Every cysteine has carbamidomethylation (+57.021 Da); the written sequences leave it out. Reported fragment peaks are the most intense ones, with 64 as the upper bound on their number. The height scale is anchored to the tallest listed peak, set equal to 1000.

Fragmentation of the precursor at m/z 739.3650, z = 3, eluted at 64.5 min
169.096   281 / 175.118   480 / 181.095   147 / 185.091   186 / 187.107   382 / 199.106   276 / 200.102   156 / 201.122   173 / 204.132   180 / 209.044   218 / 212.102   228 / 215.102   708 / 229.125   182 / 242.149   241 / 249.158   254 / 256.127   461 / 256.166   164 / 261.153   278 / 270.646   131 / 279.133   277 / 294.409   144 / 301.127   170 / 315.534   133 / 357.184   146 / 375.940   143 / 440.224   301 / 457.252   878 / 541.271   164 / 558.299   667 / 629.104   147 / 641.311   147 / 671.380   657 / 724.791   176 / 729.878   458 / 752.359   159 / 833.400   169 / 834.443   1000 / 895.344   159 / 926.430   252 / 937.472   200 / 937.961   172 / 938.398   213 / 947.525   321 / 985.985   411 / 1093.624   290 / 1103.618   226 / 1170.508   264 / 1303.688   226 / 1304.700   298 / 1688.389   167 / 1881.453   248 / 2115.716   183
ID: VDEPTAYHAEGVLYLTPNAR (confident, 99%)
Modified residues: none
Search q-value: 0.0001
Source protein: site-specific DNA-methyltransferase (adenine-specific) (NITMOv2_1459, A0A0K2GA90)
Position in protein: 75-94
Taxon: Nitrospira moscoviensis
Observed mass: 2215.073 Da
Peak assignments:
175.118 y1
457.252 y4
229.125 y4(2+)
558.299 y5
671.380 y6
834.443 y7
947.525 y8
1103.618 y10
1303.688 y12
215.102 b2
1170.508 b11
985.985 b18(2+)
440.224 y4-NH3
541.271 y5-NH3
270.646 y5-H2O(2+)
187.107 a2
181.095 PT-H2O internal
199.106 PT internal
212.102 PN internal
301.127 YH internal
1304.700 y12 M+1

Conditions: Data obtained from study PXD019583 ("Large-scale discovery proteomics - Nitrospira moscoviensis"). Derived from Nitrospira moscoviensis. Conditions of this sample: run type: fraction series; strain: M-1; genome: NZ_CP011801.1; material: cells; medium: NOB mineral salts medium with nitrite; setting: membrane bioreactor, steady state; extract: soluble protein fraction, high pH reversed-phase fractionated; fraction: high pH fraction 4. Digestion was done with trypsin. Spectra from Q Exactive.